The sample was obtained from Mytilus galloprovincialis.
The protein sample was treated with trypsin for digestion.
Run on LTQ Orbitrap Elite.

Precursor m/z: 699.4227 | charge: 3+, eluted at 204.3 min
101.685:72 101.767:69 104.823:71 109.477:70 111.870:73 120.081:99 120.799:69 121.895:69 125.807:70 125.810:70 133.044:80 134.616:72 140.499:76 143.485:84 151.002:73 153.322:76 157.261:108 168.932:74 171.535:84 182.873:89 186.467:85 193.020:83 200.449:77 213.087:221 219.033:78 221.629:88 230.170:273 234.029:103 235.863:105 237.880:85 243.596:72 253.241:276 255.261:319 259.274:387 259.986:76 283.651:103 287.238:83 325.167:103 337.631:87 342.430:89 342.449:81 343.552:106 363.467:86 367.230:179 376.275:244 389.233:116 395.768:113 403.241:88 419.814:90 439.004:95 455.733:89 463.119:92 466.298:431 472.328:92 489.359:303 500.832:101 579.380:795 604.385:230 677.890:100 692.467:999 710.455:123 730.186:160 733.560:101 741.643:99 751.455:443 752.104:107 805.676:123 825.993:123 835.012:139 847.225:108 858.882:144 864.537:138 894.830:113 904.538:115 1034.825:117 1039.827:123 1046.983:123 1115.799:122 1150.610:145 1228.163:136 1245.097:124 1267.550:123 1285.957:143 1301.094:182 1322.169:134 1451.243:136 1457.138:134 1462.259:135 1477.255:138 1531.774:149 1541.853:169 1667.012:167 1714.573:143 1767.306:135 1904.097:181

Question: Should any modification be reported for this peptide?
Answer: Yep: a TMT 6/10/11-plex tag on the N-terminus and a TMT 6/10/11-plex tag on K14.

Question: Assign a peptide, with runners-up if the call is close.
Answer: {"[TMT6plex]-HVLLPDLNTLFDLK[TMT6plex]": "99%"}

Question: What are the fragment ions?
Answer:
376.275,y1
489.359,y2
604.385,y3
751.455,y4
864.537,y5
367.230,b1
466.298,b2
579.380,b3
692.467,b4
904.538,b6
472.328,y2-17
120.081,imm F
230.170,whole tag

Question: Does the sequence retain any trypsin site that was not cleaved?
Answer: Missed sites: 0.

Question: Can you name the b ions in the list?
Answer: b1, b2, b3, b4 and b6.

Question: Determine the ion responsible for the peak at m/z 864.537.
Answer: At m/z 864.537 the ion is y5, which denotes the last 5 residues (LFDLK), charge 1+.